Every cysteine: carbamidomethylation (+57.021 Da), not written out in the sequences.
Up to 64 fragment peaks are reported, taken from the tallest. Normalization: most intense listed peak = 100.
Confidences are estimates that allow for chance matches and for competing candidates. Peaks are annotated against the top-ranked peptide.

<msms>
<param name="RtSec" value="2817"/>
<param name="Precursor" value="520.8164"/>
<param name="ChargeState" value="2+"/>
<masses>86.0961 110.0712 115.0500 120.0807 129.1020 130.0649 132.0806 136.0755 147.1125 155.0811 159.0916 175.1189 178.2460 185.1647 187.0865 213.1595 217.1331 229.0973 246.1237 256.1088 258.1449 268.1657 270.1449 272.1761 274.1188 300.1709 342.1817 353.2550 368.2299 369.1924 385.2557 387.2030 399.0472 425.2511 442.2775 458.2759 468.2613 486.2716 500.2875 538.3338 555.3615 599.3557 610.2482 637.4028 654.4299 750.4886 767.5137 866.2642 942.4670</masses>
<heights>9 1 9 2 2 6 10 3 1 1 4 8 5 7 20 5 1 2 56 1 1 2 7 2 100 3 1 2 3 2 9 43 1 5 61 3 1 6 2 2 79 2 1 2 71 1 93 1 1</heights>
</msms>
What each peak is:
- 86.0961: imm(L/I)
- 155.0811: int(GP)
- 159.0916: imm(W)
- 175.1189: y1
- 185.1647: int(LV-CO)
- 213.1595: int(LV)
- 246.1237: a2
- 256.1088: b2-H2O
- 268.1657: int(LGP)
- 272.1761: int(WL-CO)
- 274.1188: b2
- 300.1709: int(WL)
- 368.2299: y3-NH3
- 369.1924: b3-H2O
- 385.2557: y3
- 387.2030: b3
- 425.2511: y4-NH3
- 442.2775: y4
- 458.2759: a4
- 468.2613: b4-H2O
- 486.2716: b4
- 538.3338: y5-NH3
- 555.3615: y5
- 599.3557: b5
- 637.4028: y6-NH3
- 654.4299: y6
- 750.4886: y7-NH3
- 767.5137: y7
Ranked matches:
1. SWLVLGPLR (0.99)
Modified residues: none; Molecular formula: C50H81N13O11; Bonds covered: 6 of 8; Neutral mass: 1039.618 Da; Order taken from the database: S1-W2, P7-L8

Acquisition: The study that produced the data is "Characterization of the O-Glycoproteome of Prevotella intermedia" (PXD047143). The sample derives from Prevotella intermedia ATCC 25611 = DSM 20706. Sample conditions: strain: ATCC 25611. Proteins were proteolysed with trypsin. Spectra from Orbitrap Fusion Lumos.